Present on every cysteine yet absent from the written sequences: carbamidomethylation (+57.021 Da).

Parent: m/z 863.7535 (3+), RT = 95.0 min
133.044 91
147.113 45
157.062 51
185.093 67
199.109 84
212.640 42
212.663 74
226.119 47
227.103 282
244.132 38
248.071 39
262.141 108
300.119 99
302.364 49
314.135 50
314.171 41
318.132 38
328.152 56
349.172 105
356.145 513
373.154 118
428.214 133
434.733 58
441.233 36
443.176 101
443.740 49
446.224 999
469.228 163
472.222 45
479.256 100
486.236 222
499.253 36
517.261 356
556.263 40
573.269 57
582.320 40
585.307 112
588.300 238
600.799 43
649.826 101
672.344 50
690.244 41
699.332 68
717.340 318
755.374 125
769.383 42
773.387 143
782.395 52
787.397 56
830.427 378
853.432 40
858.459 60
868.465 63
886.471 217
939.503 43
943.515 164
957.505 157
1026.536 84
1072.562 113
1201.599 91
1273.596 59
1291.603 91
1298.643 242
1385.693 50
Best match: VPQM[Oxidation]ISTLASCSPEEIIEAAPSDK (prob. 0.99)
Modifications: oxidation on M4; Molecular formula: C109H181N27O41S2; Calculated mass: 2588.2350 Da; Intensity explained: 87%; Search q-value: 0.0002; Protein: L-lactate dehydrogenase (cytochrome) (CYB2, P00175); Position in protein: 303-326; Neutral mass: 2588.239 Da; Order not fixed by the main ion series: V1-M4, S10-C11
Fragment ions: 147.11 y1; 262.14 y2; 349.17 y3; 446.22 y4; 517.26 y5; 588.30 y6; 717.34 y7; 830.43 y8; 943.52 y9; 1072.56 y10; 1201.60 y11; 1298.64 y12; 649.83 y12(2+); 1385.69 y13; 472.22 b4; 585.31 b5; 672.34 b6; 773.39 b7; 886.47 b8; 957.51 b9; 1291.60 b12; 244.13 y2-H2O; 428.21 y4-H2O; 499.25 y5-H2O; 699.33 y7-H2O; 755.37 b7-H2O; 868.47 b8-H2O; 939.50 b9-H2O; 1026.54 b10-H2O; 1273.60 b12-H2O; 185.09 int. SP; 199.11 int. PE-CO; 226.12 int. PQ; 227.10 int. PE; 248.07 int. SC; 300.12 int. PSD; 314.14 int. SPE; 314.17 int. IEA; 356.15 int. PEE; 373.15 int. PQM[Oxidation]; 443.18 int. SPEE; 469.23 int. PEEI; 486.24 int. PQM[Oxidation]I; 573.27 int. PQM[Oxidation]IS; 133.04 immonium C(cam)

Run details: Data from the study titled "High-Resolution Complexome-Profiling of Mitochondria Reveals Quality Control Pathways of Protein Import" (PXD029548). The sample was prepared from Saccharomyces cerevisiae. Sample conditions: material: isolated mitochondria; extract: digitonin-solubilised protein complexes, blue native gel slice; fraction: gel slice 113. Digestion: trypsin. Data were collected on Orbitrap Exploris 480.